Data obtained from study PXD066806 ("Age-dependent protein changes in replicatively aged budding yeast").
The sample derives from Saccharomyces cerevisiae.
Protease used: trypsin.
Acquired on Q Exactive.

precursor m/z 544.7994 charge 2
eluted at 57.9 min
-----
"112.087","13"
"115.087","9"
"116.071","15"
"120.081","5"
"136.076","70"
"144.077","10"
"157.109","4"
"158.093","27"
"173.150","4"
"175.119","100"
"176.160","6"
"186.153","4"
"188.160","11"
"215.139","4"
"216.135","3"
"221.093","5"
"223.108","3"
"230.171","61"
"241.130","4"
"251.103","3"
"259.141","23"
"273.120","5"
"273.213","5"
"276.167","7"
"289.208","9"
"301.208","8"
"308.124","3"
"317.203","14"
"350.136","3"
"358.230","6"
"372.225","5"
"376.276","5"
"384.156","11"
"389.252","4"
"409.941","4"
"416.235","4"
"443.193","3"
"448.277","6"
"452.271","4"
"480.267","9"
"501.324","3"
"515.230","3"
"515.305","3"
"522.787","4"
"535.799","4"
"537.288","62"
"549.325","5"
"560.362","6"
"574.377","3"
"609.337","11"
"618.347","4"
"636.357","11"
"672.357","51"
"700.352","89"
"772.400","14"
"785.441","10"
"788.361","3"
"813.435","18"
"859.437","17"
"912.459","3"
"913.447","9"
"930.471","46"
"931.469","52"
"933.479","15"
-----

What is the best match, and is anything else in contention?
#1 (+229.16)-SYGYITR (prob. 0.99)

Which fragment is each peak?
175.119: y1 +R
276.167: y2 +T
389.252: y3 +I
609.337: y5 +GY
772.400: y6 +Y
317.203: b1 +(+229.16)-S
480.267: b2 +Y
537.288: b3 +G
700.352: b4 +Y
813.435: b5 +I
157.109: y1-H2O
158.093: y1-NH3
259.141: y2-NH3
372.225: y3-NH3
289.208: a1
452.271: a2
672.357: a4
785.441: a5
535.799: p-H2O++
215.139: internal IT
221.093: internal YG
384.156: internal YGY
112.087: R-NH3 immonium
136.076: Y immonium
230.171: whole tag

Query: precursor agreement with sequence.
Calculated m/z 544.8005 implies an error of -2.1 ppm.

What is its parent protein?
Probable circularly permuted 1,3-beta-glucanase YJL171C (TOH1, P46992), residues 293 to 299.